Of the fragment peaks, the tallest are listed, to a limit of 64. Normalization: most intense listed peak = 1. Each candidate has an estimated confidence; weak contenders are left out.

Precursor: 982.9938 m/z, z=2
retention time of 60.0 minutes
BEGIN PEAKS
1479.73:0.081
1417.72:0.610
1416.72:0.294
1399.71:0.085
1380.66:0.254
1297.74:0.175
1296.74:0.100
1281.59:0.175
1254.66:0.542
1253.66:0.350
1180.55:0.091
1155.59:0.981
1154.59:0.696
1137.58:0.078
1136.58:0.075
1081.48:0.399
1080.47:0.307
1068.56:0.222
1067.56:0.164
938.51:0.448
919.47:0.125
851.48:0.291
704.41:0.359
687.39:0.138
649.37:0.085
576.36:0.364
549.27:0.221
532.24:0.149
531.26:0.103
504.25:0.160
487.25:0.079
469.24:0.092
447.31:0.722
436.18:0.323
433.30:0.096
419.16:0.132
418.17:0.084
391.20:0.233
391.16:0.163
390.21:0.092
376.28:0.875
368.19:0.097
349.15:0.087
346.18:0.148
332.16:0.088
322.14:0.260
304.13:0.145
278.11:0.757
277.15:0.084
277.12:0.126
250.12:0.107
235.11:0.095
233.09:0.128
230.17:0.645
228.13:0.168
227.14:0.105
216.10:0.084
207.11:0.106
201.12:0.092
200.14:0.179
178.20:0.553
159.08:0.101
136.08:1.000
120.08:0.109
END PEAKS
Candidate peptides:
1. SAYNIYVSESFQEAK(tmt)	very strong, 99%
Elemental formula: C86[13C]4H134N19[15N]O29
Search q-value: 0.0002
Protein: Transcription factor A, mitochondrial (Tfam, P40630)
Protein positions: 159-173
Precursor neutral mass: 1963.973 Da
Order not fixed by the main ion series: S1-A2
Labelled peaks: 376.28 = y1, 447.31 = y2, 576.36 = y3, 704.41 = y4, 851.48 = y5, 938.51 = y6, 1067.56 = y7, 1154.59 = y8, 1253.66 = y9, 1416.72 = y10, 159.08 = b2, 322.14 = b3, 436.18 = b4, 549.27 = b5, 687.39 = y4-NH3, 1136.58 = y8-H2O, 304.13 = b3-H2O, 418.17 = b4-H2O, 419.16 = b4-NH3, 531.26 = b5-H2O, 532.24 = b5-NH3, 200.14 = internal-NI-CO, 207.11 = internal-AY-CO, 228.13 = internal-NI, 235.11 = internal-AY, 250.12 = internal-YN-CO, 277.15 = internal-IY, 278.11 = internal-YN, 349.15 = internal-AYN, 391.20 = internal-YNI, 120.08 = immonium F, 136.08 = immonium Y, 230.17 = whole tag, 1137.58 = y8-H2O+i, 1155.59 = y8+i

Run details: The analysed material came from Mus musculus. Experimental condition: run type: fraction series; material: liver; genotype: Hlcs floxed; time: 24 h fasted; tmt mix: eGFP-injected control and iCre-injected Hlcs liver knockout; fraction: 19. Enzyme used for proteolysis: trypsin. Note that the data were acquired on Orbitrap Fusion Lumos with HCD fragmentation.